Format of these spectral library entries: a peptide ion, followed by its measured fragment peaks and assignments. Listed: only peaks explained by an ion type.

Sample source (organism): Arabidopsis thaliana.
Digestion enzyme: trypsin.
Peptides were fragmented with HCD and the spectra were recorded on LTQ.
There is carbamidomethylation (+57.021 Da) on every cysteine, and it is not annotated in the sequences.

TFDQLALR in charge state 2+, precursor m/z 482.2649
101.071	13	immonium Q
120.081	100	immonium F
175.119	39	y1
221.128	87	a2
249.123	15	b2
288.203	13	y2
359.240	12	y3
472.325	10	y4
600.385	13	y5
715.408	50	y6
Est. probability: 0.99

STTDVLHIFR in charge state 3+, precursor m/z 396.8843
110.071	48	immonium H
120.081	100	immonium F
161.092	39	a2
171.076	10	b2-H2O
175.119	45	y1
189.086	28	b2
286.668	30	y4²⁺
316.150	17	int. TDV
322.187	25	y2
343.211	11	y5²⁺
392.744	9	y6²⁺
435.270	33	y3
450.256	17	y7²⁺
500.783	16	y8²⁺
572.329	54	y4
685.413	23	y5
784.479	9	y6
Est. probability: 0.99